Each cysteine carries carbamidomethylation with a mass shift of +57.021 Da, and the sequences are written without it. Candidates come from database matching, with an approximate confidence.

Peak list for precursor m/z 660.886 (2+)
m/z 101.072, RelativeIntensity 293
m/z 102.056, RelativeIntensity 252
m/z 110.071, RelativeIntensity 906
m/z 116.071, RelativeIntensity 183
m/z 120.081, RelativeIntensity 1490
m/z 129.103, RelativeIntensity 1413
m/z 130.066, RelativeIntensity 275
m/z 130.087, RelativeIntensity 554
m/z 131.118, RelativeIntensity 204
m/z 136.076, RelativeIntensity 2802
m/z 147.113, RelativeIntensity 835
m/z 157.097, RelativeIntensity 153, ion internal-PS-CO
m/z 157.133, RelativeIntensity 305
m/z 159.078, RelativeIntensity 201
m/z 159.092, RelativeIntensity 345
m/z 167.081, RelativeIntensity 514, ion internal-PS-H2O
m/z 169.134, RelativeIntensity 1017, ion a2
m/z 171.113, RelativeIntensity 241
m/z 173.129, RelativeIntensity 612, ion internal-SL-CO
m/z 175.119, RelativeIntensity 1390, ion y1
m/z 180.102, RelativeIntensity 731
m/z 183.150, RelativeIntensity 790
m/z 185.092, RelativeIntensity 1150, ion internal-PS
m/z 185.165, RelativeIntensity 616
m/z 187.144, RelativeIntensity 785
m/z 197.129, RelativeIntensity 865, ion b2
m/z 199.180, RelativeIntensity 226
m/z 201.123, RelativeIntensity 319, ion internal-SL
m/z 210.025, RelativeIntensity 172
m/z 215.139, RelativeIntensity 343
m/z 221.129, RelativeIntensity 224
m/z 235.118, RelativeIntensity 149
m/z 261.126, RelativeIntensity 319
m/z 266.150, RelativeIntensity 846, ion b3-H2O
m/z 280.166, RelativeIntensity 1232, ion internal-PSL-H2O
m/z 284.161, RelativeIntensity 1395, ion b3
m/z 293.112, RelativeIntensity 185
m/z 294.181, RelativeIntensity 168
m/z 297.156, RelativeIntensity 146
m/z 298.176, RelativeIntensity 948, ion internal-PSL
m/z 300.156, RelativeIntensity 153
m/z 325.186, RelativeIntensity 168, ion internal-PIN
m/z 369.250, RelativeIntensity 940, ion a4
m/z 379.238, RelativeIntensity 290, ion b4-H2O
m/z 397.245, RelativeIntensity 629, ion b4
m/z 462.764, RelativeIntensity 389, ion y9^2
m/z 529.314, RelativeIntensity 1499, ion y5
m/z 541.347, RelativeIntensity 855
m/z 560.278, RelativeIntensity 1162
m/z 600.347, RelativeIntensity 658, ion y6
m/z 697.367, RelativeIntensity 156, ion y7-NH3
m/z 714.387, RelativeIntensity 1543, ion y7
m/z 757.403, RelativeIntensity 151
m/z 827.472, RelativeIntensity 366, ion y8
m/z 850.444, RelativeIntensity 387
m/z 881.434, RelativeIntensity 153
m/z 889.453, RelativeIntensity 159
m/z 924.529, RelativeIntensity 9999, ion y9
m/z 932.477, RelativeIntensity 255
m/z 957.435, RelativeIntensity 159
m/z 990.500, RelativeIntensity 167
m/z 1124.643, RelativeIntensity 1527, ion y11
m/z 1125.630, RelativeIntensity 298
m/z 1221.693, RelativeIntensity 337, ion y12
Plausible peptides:
1. VPSLPINAPLSGR | 99%
Mods: none
Matched intensity: 60%
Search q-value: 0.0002
Protein: Fibronectin type-III domain-containing protein (Tb09.160.0650, Q38FX4)
Organism: Trypanosoma brucei
Order not shown by the fragments: P9-G12

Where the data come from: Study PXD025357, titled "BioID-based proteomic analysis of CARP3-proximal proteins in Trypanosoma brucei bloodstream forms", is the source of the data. Source organism: Trypanosoma brucei. Protease used: trypsin. Spectra were acquired on Q Exactive. Fragment peaks have been charge-reduced to 1+ wherever their charge could be determined.